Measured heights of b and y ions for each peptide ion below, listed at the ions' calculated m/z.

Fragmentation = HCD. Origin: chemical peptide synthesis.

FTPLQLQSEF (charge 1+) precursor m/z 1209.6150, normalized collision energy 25
BEGIN PEAKS
'166.086': 5 (y1)
'249.123': 9 (b2)
'295.129': 5 (y2)
'346.176': 15 (b3)
'382.161': 28 (y3)
'459.260': 49 (b4)
'510.219': 62 (y4)
'587.319': 214 (b5)
'623.304': 96 (y5)
'700.403': 360 (b6)
'751.362': 131 (y6)
'828.461': 292 (b7)
'864.446': 12 (y7)
'915.493': 152 (b8)
'961.499': 1000 (y8)
'1044.536': 203 (b9)
'1062.547': 27 (y9)
END PEAKS

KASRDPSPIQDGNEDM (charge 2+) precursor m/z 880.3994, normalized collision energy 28
BEGIN PEAKS
'540.793': 168 (b10++)
'558.299': 777 (b5)
'598.307': 297 (b11++)
'683.839': 172 (b13++)
'742.384': 158 (b7)
'748.360': 380 (b14++)
'805.874': 1000 (b15++)
'816.352': 516 (y15++)
'952.521': 346 (b9)
'1018.415': 291 (y9)
'1080.580': 234 (b10)
'1195.607': 216 (b11)
'1202.499': 317 (y11)
END PEAKS

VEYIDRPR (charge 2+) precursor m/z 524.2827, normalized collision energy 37
BEGIN PEAKS
'175.119': 196 (y1)
'229.118': 1000 (b2)
'272.172': 217 (y2)
'392.182': 208 (b3)
'410.227': 408 (y6++)
'428.273': 232 (y3)
'474.749': 179 (y7++)
'543.300': 83 (y4)
'620.293': 68 (b5)
'776.394': 32 (b6)
'948.490': 58 (y7)
END PEAKS

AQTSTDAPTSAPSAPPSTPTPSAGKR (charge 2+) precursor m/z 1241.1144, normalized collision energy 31
BEGIN PEAKS
'175.119': 103 (y1)
'200.103': 77 (b2)
'301.151': 59 (b3)
'303.214': 16 (y2)
'360.235': 53 (y3)
'388.183': 9 (b4)
'431.272': 29 (y4)
'489.230': 9 (b5)
'518.305': 11 (y5)
'604.257': 78 (b6)
'615.357': 189 (y6)
'633.844': 8 (y13++)
'675.294': 142 (b7)
'716.405': 11 (y7)
'725.886': 59 (y15++)
'772.347': 15 (b8)
'804.921': 8 (y17++)
'813.458': 303 (y8)
'873.395': 34 (b9)
'903.971': 167 (y19++)
'914.505': 68 (y9)
'939.489': 177 (y20++)
'960.427': 55 (b10)
'997.003': 20 (y21++)
'1001.537': 32 (y10)
'1031.464': 129 (b11)
'1047.527': 18 (y22++)
'1091.043': 24 (y23++)
'1098.590': 122 (y11)
'1141.567': 34 (y24++)
'1195.643': 1000 (y12)
'1215.549': 19 (b13)
'1266.680': 83 (y13)
'1286.586': 81 (b14)
'1353.712': 46 (y14)
'1383.639': 9 (b15)
'1450.765': 722 (y15)
'1521.802': 109 (y16)
'1608.834': 55 (y17)
'1709.882': 17 (y18)
'1806.934': 163 (y19)
'1877.972': 22 (y20)
'1992.999': 14 (y21)
END PEAKS

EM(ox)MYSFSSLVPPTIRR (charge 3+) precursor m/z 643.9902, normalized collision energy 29
BEGIN PEAKS
'175.119': 58 (y1)
'277.085': 66 (b2)
'321.706': 23 (y5++)
'370.232': 409 (y6++)
'408.126': 39 (b3)
'419.767': 52 (y7++)
'476.309': 22 (y8++)
'519.825': 92 (y9++)
'563.341': 275 (y10++)
'571.189': 9 (b4)
'636.875': 441 (y11++)
'642.405': 26 (y5)
'680.391': 1000 (y12++)
'739.457': 155 (y6)
'761.922': 824 (y13++)
'827.443': 480 (y14++)
'838.526': 8 (y7)
'900.960': 11 (y15++)
END PEAKS

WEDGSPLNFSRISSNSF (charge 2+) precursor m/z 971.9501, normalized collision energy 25
BEGIN PEAKS
'166.086': 27 (y1)
'253.118': 122 (y2)
'316.129': 370 (b2)
'367.161': 54 (y3)
'431.156': 130 (b3)
'454.193': 46 (y4)
'488.178': 47 (b4)
'541.225': 89 (y5)
'575.210': 249 (b5)
'654.309': 52 (y6)
'672.262': 13 (b6)
'684.849': 171 (y12++)
'701.841': 13 (b12++)
'728.365': 20 (y13++)
'745.357': 21 (b13++)
'785.346': 61 (b7)
'788.873': 14 (b14++)
'810.410': 121 (y7)
'814.389': 26 (y15++)
'845.895': 65 (b15++)
'878.910': 19 (y16++)
'889.411': 88 (b16++)
'897.442': 293 (y8)
'899.389': 62 (b8)
'1044.511': 258 (y9)
'1158.554': 306 (y10)
'1271.638': 76 (y11)
'1289.591': 71 (b11)
'1368.691': 1000 (y12)
'1402.675': 106 (b12)
'1455.723': 75 (y13)
'1489.707': 76 (b13)
'1512.744': 119 (y14)
'1576.739': 36 (b14)
'1627.771': 202 (y15)
'1690.782': 11 (b15)
'1756.814': 27 (y16)
END PEAKS

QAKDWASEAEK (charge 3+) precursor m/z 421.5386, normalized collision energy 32
BEGIN PEAKS
'147.113': 329 (y1)
'200.103': 21 (b2)
'276.155': 192 (y2)
'282.137': 40 (y5++)
'347.193': 514 (y3)
'443.225': 80 (b4)
'476.235': 243 (y4)
'494.230': 8 (b9++)
'532.256': 24 (y9++)
'558.751': 7 (b10++)
'563.267': 1000 (y5)
'567.775': 20 (y10++)
'629.304': 25 (b5)
'634.304': 255 (y6)
'700.341': 10 (b6)
'820.384': 59 (y7)
'935.411': 82 (y8)
END PEAKS

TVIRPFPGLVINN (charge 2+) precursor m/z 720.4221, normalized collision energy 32
BEGIN PEAKS
'133.061': 156 (y1)
'201.123': 79 (b2)
'247.104': 623 (y2)
'314.207': 7 (b3)
'360.188': 165 (y3)
'406.245': 7 (b7++)
'434.756': 82 (b8++)
'459.256': 22 (y4)
'470.309': 145 (b4)
'491.298': 326 (b9++)
'540.832': 109 (b10++)
'567.361': 6 (b5)
'597.374': 5 (b11++)
'654.395': 7 (b12++)
'714.430': 219 (b6)
'726.414': 72 (y7)
'811.482': 10 (b7)
'868.504': 334 (b8)
'970.536': 16 (y9)
'981.588': 793 (b9)
'1080.656': 1000 (b10)
'1126.637': 21 (y10)
'1193.740': 435 (b11)
'1239.721': 23 (y11)
'1307.783': 38 (b12)
END PEAKS

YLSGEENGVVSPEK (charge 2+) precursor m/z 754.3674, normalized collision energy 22
BEGIN PEAKS
'147.113': 31 (y1)
'276.155': 14 (y2)
'277.155': 550 (b2)
'364.187': 146 (b3)
'373.208': 310 (y3)
'421.208': 15 (b4)
'460.240': 484 (y4)
'544.267': 7 (y10++)
'550.251': 80 (b5)
'559.309': 179 (y5)
'572.778': 9 (y11++)
'616.294': 459 (y12++)
'658.377': 33 (y6)
'672.836': 146 (y13++)
'679.293': 56 (b6)
'715.398': 108 (y7)
'793.336': 32 (b7)
'829.441': 146 (y8)
'850.358': 14 (b8)
'949.426': 68 (b9)
'958.484': 183 (y9)
'1048.495': 131 (b10)
'1087.527': 69 (y10)
'1135.527': 83 (b11)
'1144.548': 226 (y11)
'1231.580': 1000 (y12)
'1232.579': 289 (b12)
'1344.664': 22 (y13)
'1361.622': 14 (b13)
END PEAKS

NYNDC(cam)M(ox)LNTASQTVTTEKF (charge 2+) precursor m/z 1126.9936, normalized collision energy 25
BEGIN PEAKS
'278.114': 159 (b2)
'294.181': 313 (y2)
'392.156': 49 (b3)
'423.224': 180 (y3)
'507.183': 118 (b4)
'524.271': 349 (y4)
'625.319': 1000 (y5)
'724.388': 214 (y6)
'814.249': 45 (b6)
'825.435': 334 (y7)
'873.906': 54 (y15++)
'927.333': 194 (b7)
'988.440': 263 (y17++)
'1040.526': 428 (y9)
'1069.972': 61 (y18++)
'1111.563': 241 (y10)
'1142.424': 44 (b9)
'1212.611': 283 (y11)
'1213.461': 46 (b10)
'1326.654': 300 (y12)
'1439.738': 163 (y13)
'1628.668': 51 (b14)
END PEAKS

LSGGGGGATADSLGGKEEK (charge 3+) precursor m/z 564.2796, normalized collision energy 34
BEGIN PEAKS
'147.113': 149 (y1)
'201.123': 589 (b2)
'258.145': 109 (b3)
'276.155': 184 (y2)
'315.166': 27 (b4)
'324.172': 18 (y6++)
'372.188': 43 (b5)
'380.714': 28 (y7++)
'405.198': 124 (y3)
'424.230': 57 (y8++)
'481.743': 55 (y9++)
'517.262': 76 (y10++)
'533.293': 55 (y4)
'557.268': 16 (b8)
'567.786': 226 (y11++)
'590.314': 127 (y5)
'603.304': 128 (y12++)
'631.815': 188 (y13++)
'647.336': 594 (y6)
'658.315': 28 (b9)
'660.326': 254 (y14++)
'688.836': 251 (y15++)
'708.342': 57 (b17++)
'717.347': 344 (y16++)
'729.353': 16 (b10)
'745.858': 1000 (y17++)
'760.420': 150 (y7)
'789.374': 970 (y18++)
'844.380': 34 (b11)
'847.452': 318 (y8)
'931.412': 28 (b12)
'962.479': 330 (y9)
'1033.516': 333 (y10)
'1044.496': 11 (b13)
'1134.564': 365 (y11)
'1158.539': 12 (b15)
'1205.601': 66 (y12)
'1262.622': 55 (y13)
'1319.644': 25 (y14)
END PEAKS

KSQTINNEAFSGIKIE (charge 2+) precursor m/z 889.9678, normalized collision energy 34
BEGIN PEAKS
'148.060': 367 (y1)
'216.134': 145 (b2)
'261.145': 305 (y2)
'344.193': 205 (b3)
'389.239': 1000 (y3)
'445.241': 109 (b4)
'458.230': 322 (b8++)
'493.749': 80 (b9++)
'558.325': 326 (b5)
'559.345': 76 (y5)
'646.377': 177 (y6)
'672.367': 167 (b6)
'786.410': 196 (b7)
'793.445': 108 (y7)
END PEAKS